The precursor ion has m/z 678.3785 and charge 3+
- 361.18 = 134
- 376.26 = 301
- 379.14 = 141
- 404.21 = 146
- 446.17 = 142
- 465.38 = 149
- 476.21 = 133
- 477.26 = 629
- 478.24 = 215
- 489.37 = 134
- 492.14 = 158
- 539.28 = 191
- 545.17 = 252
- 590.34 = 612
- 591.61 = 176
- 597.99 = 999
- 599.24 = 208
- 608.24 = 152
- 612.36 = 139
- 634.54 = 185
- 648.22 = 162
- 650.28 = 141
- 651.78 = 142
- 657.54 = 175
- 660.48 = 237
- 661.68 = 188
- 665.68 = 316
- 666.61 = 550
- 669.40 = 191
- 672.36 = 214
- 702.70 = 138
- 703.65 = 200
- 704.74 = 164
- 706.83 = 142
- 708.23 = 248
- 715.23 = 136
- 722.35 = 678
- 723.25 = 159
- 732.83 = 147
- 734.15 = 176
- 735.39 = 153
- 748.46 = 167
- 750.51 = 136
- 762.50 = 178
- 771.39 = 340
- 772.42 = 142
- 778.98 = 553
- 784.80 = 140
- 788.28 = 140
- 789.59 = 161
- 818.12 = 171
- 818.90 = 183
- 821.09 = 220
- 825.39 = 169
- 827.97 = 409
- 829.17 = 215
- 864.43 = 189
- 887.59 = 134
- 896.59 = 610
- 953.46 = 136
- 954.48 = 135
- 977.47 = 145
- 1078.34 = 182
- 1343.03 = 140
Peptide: LQHLENELTHDIITK(tmt) (high)
Molecular formula: C87[13C]4H150N23[15N]O28
Error: -0.9 ppm
Matched intensity: 48%
Bonds covered: 11 of 14
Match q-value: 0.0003
Marked peaks:
b3-H2O: 361.18
y1: 376.26
b3: 379.14
y2: 477.26
y2 isotope: 478.24
b8²⁺: 489.37
y3: 590.34
y13³⁺: 597.99
b10-H2O²⁺: 599.24
b10²⁺: 608.24
b11²⁺: 665.68
parent-H2O³⁺: 672.36
y10²⁺: 706.83
b12²⁺: 722.35
y11²⁺: 771.39
b13²⁺: 778.98
y12²⁺: 827.97
b7: 864.43
y13²⁺: 896.59
b8: 977.47

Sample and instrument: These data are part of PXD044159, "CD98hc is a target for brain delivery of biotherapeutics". Source species: Homo sapiens. Proteins were proteolysed with trypsin. Setup: Orbitrap Fusion, CID. Fragment masses are of low resolution, good to about 0.5 m/z.